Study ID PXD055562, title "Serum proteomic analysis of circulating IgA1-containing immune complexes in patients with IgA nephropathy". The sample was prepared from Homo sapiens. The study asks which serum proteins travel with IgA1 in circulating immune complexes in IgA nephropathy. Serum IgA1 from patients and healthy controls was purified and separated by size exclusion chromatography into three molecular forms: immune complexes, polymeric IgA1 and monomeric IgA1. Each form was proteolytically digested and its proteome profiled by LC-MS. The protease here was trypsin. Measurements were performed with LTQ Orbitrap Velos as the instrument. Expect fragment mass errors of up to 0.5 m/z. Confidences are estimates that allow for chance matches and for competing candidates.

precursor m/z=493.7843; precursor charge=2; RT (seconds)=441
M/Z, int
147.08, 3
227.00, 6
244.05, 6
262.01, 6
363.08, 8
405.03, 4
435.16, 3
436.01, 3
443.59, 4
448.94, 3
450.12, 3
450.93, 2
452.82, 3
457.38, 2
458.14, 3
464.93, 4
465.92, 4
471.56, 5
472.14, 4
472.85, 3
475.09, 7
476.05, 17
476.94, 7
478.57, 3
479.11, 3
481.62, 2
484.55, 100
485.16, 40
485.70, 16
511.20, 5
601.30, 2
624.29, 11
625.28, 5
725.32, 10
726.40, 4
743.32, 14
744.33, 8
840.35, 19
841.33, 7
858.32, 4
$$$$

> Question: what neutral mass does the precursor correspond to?
985.554 Da, i.e. (m/z − 1.00728) × 2.

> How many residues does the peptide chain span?
Its length is 9 residues.

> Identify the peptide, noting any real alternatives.
SRPAVITDK (confidence 99%)

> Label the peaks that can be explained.
147.08,y1
227.00,b2-NH3
262.01,y2
363.08,y3
458.14,y4-H2O
476.05,y4
476.94,y4 iso1
484.55,prec-H2O++
511.20,b5
624.29,b6
625.28,b6 iso1
725.32,b7
743.32,y7
744.33,y7 iso1
840.35,b8
841.33,b8 iso1

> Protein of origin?
Apolipoprotein(a) (LPA, P08519), residues 1911 to 1919.

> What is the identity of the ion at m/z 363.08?
What appears at m/z 363.08 is y3, namely the last 3 residues (TDK), charge 1+.